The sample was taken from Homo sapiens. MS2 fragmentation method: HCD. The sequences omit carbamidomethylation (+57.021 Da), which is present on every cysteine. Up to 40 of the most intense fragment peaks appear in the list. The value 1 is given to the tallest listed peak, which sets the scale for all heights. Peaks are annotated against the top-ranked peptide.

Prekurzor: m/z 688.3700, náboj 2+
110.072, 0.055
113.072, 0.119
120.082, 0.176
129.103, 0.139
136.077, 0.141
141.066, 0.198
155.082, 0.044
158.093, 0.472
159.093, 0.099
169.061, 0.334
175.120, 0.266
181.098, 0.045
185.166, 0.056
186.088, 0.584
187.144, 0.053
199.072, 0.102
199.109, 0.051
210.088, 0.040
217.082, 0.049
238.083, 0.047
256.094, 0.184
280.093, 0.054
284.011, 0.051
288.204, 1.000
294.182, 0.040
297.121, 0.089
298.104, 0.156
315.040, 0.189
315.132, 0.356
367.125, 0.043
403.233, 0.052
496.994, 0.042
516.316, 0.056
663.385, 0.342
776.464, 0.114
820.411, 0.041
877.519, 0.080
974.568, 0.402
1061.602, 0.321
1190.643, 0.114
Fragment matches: 120.082 is imm F, 158.093 is a2, 169.061 is b2-NH3, 175.120 is y1, 181.098 is internal-PT-H2O, 186.088 is b2, 199.072 is internal-ES-H2O, 199.109 is internal-PT, 217.082 is internal-ES, 288.204 is y2, 297.121 is b3-H2O, 298.104 is b3-NH3, 315.132 is b3, 403.233 is y3, 516.316 is y4, 663.385 is y5, 776.464 is y6, 877.519 is y7, 974.568 is y8, 1061.602 is y9, 1190.643 is y10
First choice: NAESPTIFIDLR
Match confidence: high
Modifications: none
Elemental formula: C61H98N16O20
Cleavages seen: 10 of 11
Species: Homo sapiens
Observed mass: 1374.725 Da